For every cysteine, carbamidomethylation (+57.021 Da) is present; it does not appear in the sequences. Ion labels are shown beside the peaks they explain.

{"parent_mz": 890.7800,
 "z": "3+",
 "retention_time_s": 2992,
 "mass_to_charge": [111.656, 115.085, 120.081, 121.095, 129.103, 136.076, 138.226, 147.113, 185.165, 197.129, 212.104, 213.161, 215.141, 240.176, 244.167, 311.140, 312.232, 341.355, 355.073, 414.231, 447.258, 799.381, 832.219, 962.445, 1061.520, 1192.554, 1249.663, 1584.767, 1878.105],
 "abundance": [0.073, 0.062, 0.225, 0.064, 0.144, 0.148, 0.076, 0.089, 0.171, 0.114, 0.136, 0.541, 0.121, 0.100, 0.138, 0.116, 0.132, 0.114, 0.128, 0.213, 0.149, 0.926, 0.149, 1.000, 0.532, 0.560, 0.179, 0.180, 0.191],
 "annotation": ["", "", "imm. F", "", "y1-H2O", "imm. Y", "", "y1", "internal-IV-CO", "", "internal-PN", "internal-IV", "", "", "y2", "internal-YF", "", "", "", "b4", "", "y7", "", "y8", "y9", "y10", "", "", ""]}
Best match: LGKDPNTYFIVGTAMVYPEEAEPK selected as M+1 [85%] or LGKDPN[Deamidated]TYFIVGTAMVYPEEAEPK [5%]
Modified residues: none; Chemical formula: C122H185N27O38S; Monoisotopic mass: 2668.3095 Da; Share of listed intensity explained: 73%; Cleavages seen: 7 of 23

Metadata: The sample comes from Homo sapiens. Digestion: trypsin. Note that fragmentation was by HCD.